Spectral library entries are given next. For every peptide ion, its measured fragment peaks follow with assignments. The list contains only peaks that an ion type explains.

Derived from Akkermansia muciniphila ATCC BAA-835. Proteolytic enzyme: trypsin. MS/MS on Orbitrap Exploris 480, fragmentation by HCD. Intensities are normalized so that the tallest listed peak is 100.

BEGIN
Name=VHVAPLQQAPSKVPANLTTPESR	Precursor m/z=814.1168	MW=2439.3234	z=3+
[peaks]
110.07 10% = immonium H
175.12 4% = y1
209.14 16% = a2
237.13 98% = b2
262.15 11% = y2
283.14 4% = internal-PAN
308.17 4% = internal-HVA
313.19 16% = internal-PSK
336.20 59% = b3
339.20 5% = internal-PLQ
407.24 34% = b4
412.26 6% = internal-PSKV
467.26 6% = internal-PLQQ
488.25 10% = y4
538.30 14% = internal-PLQQA
543.28 14% = y10++
589.29 6% = y5
617.38 5% = b6
628.86 9% = b12++
678.39 13% = b13++
690.34 14% = y6
745.44 7% = b7
748.91 8% = y14++
781.09 14% = y22+++
803.42 7% = y7
808.44 5% = prec-NH3+++
873.49 8% = b8
903.98 3% = y17-NH3++
912.49 4% = y17++
912.99 5% = y17++ isotope
917.48 9% = y8
944.53 21% = b9
988.51 6% = y9
1009.04 4% = y19-NH3++
1017.56 60% = y19++
1053.08 49% = y20++
1085.56 100% = y10
1102.61 47% = y21++
1184.63 11% = y11
1256.70 5% = b12
1355.79 4% = b13
1496.81 21% = y14
1567.85 5% = y15
END
Certainty: very high, 99%

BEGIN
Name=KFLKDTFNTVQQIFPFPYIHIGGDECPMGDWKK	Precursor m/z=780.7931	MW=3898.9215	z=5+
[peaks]
101.07 22% = immonium Q
110.07 11% = immonium H
120.08 98% = immonium F
129.10 52% = y1-H2O
136.08 11% = immonium Y
159.09 10% = immonium W
217.13 42% = internal-FP-CO
245.13 29% = internal-FP
257.13 12% = internal-QQ
389.26 8% = b3
431.22 20% = y7++
461.29 13% = y3
539.29 16% = b9-H2O++
548.30 9% = b9++
588.83 13% = b10-H2O++
589.33 15% = b10-NH3++
597.83 16% = b10++
624.36 10% = internal-PYIHI
633.33 13% = y5
653.35 12% = b11-NH3++
661.87 25% = b11++
716.88 10% = b12-H2O++
717.38 19% = b12-NH3++
725.89 57% = b12++
730.68 12% = y19+++
731.01 20% = y19+++ isotope
764.39 9% = y6
773.92 13% = b13-NH3++
786.86 11% = y14++
847.46 8% = b14-NH3++
861.44 20% = y7
964.45 11% = y8
973.45 71% = y17++
973.95 100% = y17++ isotope
994.54 8% = b8
1046.99 15% = y18++
1095.53 62% = y19++
1169.06 19% = y20++
1194.66 19% = b10
1322.54 21% = y12
END
Certainty: very high, 99%

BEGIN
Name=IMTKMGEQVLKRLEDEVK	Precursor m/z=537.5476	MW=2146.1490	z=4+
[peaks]
104.05 13% = immonium M
129.10 86% = y1-H2O
130.09 11% = y1-NH3
147.11 22% = y1
205.10 7% = internal-MT-CO
212.14 5% = internal-TK-H2O
217.14 58% = a2
230.15 19% = internal-TK
233.10 5% = internal-MT
245.13 11% = b2
246.18 27% = y2
357.22 4% = y3-H2O
361.19 7% = internal-MTK
375.22 10% = y3
565.33 15% = y9++
601.33 34% = y15+++
614.87 13% = y10++
635.02 55% = y16+++
678.70 65% = y17+++
678.89 7% = y11++
771.93 49% = y13++
828.45 9% = y14-H2O++
837.45 100% = y14++
901.50 23% = y15++
952.01 12% = y16++
END
Certainty: very high, 99%

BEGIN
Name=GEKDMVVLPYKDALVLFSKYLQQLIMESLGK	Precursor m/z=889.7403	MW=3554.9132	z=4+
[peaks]
104.05 11% = immonium M
120.08 31% = immonium F
129.10 100% = y1-H2O
136.08 23% = immonium Y
204.13 16% = y2
389.22 13% = y7++
404.25 14% = y4
430.19 17% = b4
660.30 19% = b6
664.33 24% = y6
688.37 23% = internal-PYKDAL
759.37 32% = b7
760.40 15% = y7-NH3
777.41 23% = y7
780.41 12% = b14++
829.95 17% = b15++
872.46 48% = b8
885.48 12% = prec-NH3++++
885.74 15% = prec-NH3++++ isotope
886.48 34% = b16++
892.99 16% = y15++
895.50 20% = y23+++
949.52 25% = y16++
1018.55 19% = y9
1055.60 17% = y18++
1067.56 10% = b19++
1146.63 14% = y10
1148.62 19% = y20++
1259.70 13% = y11
1333.73 10% = b23++
1342.75 13% = y23++
1422.77 13% = y12
END
Certainty: very high, 99%